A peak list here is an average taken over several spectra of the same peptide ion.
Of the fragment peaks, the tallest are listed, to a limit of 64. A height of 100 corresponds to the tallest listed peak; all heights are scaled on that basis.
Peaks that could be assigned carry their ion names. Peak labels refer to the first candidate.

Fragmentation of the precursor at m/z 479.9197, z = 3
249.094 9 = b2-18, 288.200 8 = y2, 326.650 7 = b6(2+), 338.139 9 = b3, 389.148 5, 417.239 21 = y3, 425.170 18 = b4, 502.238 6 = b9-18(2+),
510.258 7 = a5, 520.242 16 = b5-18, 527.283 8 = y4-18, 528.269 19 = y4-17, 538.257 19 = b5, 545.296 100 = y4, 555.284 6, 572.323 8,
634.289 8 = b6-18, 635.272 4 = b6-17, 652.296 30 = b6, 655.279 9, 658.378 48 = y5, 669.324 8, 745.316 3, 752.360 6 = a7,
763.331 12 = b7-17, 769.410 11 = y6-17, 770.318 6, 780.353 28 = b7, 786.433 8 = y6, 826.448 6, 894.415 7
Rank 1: EHASLNQLQELR
Chance of being right: 99%
Next best: none close
Modified residues: none | Elemental formula: C60H100N20O21 | Explained intensity: 87%

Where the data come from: Species: Zea mays. Acquired with CID fragmentation.